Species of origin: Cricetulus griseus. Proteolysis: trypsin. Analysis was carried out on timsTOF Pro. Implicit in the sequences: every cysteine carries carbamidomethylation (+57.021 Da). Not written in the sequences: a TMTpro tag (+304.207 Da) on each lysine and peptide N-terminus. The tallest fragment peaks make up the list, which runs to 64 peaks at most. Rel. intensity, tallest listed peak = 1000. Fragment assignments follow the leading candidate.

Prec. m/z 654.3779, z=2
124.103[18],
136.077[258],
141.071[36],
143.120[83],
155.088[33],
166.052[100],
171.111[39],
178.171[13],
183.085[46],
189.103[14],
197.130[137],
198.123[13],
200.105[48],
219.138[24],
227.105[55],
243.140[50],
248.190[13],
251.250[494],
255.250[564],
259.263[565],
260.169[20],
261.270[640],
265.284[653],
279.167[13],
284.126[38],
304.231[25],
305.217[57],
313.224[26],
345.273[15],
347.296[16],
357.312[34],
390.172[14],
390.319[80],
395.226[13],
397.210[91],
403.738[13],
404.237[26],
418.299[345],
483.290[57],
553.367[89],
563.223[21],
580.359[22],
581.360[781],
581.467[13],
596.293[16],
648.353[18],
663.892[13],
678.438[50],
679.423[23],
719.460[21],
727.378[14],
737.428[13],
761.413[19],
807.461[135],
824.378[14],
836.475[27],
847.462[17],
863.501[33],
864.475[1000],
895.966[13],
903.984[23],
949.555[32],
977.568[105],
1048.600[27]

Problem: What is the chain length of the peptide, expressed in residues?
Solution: 9 residues in total.

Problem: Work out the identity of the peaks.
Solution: 418.299 (b1) | 581.360 (b2) | 807.461 (b4) | 864.475 (b5) | 977.568 (b6) | 1048.600 (b7) | 553.367 (a2) | 284.126 (int. PEG) | 397.210 (int. PEGL) | 136.077 (Imm-Y) | 305.217 (tag ion)

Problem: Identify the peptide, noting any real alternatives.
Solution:
  LYPEGLAQL (almost certain)

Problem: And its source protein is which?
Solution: V-type proton ATPase subunit (Atp6v0d1, G3HZM3), residues 247 to 255.

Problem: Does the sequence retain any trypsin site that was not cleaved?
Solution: It has none.